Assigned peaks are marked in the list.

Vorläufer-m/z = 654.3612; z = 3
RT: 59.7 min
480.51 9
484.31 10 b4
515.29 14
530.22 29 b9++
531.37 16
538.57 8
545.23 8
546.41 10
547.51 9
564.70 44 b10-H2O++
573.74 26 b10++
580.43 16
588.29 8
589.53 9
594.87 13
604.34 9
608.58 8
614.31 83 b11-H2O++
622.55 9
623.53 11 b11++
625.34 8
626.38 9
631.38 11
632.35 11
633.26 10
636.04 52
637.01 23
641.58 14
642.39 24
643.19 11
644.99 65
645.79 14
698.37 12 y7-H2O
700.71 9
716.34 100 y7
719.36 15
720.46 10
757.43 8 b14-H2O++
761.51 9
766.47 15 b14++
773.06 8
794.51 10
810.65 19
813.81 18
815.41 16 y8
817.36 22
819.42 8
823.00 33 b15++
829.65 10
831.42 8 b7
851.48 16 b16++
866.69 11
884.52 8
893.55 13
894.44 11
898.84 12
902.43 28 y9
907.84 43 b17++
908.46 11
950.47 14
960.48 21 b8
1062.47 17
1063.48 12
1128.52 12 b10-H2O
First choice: RVDIPSYEVSVGQTIGLK (confidence 99%)
Modified residues: none; Formula: C87H145N23O28; Monoisotopic mass: 1960.0629 Da; Mass error: -0.6 ppm; Explained intensity: 44%; Cleavages seen: 10 of 17; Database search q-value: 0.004; Observed mass: 1960.062 Da

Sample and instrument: Protease used: trypsin. Instrument: LTQ Orbitrap Velos (fragmentation by CID). Low-resolution MS/MS; allow 0.5 m/z on fragment masses.